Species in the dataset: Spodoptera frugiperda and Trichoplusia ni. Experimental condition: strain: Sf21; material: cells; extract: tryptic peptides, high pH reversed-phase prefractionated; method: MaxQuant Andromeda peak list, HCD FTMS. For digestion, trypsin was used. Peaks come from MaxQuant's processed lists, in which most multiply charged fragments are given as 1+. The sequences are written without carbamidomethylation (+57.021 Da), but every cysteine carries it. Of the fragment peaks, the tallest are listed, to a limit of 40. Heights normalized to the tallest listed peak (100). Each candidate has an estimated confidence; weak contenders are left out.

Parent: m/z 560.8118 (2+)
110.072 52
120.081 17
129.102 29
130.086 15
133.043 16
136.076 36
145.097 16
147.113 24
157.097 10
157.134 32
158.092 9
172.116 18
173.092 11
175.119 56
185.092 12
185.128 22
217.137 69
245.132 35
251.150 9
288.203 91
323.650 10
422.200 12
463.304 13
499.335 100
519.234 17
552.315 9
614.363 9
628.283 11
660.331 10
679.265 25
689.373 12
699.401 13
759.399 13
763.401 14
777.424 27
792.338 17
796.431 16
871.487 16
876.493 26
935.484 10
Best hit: MLVYDPVKR
Probability correct: 99%
Modifications: none | Elemental formula: C51H85N13O13S | Error: -1.8 ppm | Intensity explained: 38% | Bond coverage: 5 of 8 | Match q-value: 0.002 | Precursor neutral mass: 1119.609 Da | Residues the ladder does not order: M1-L2, P6-K8
Peaks accounted for:
136.076,immonium Y
158.092,y1-NH3
175.119,y1
217.137,a2
245.132,b2
499.335,y4
614.363,y5
777.424,y6
876.493,y7